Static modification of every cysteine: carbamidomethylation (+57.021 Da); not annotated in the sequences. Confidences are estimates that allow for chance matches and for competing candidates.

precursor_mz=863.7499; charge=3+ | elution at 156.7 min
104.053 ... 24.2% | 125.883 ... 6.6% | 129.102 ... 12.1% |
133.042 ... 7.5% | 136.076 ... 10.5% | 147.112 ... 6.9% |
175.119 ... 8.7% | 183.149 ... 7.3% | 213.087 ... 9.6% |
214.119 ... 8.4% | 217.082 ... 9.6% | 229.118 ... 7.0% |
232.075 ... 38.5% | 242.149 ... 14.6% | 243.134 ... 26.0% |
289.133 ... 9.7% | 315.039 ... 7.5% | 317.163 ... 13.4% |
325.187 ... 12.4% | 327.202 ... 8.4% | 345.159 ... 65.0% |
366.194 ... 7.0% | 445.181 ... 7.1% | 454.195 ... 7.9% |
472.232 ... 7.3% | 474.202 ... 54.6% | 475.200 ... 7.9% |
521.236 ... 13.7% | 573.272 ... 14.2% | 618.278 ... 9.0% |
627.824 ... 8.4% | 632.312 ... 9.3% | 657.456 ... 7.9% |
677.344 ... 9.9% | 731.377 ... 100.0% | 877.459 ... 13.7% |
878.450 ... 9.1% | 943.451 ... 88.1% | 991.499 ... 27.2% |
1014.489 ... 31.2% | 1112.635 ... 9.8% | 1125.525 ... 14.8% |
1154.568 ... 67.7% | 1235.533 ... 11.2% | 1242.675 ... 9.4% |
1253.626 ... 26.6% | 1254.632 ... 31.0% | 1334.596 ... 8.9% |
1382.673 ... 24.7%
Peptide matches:
  CKETLNCLSEVLQAPDPINMEK: very likely, 90%
Molecular formula: C108H181N29O38S3
Mass error: -0.2 ppm
Intensity explained: 41%
Bonds covered: 9 of 21
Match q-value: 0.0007
Source protein: Sucrose synthase (SHCRBa_119_B13_R_140, A0A059Q181)
Measured neutral mass: 2588.228 Da
What each peak is: 104.053 is M immonium, 129.102 is y1-H2O, 133.042 is a1, 147.112 is y1, 289.133 is b2, 325.187 is internal PIN, 366.194 is y6++, 445.181 is b7-NH3++, 472.232 is y8++, 475.200 is internal NCLS, 521.236 is y4, 618.278 is b10++, 632.312 is b5, 731.377 is y6, 943.451 is y8, 1014.489 is y9, 1125.525 is y10-NH3, 1235.533 is b10, 1334.596 is b11

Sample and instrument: enzyme=trypsin. Acquired on Q Exactive.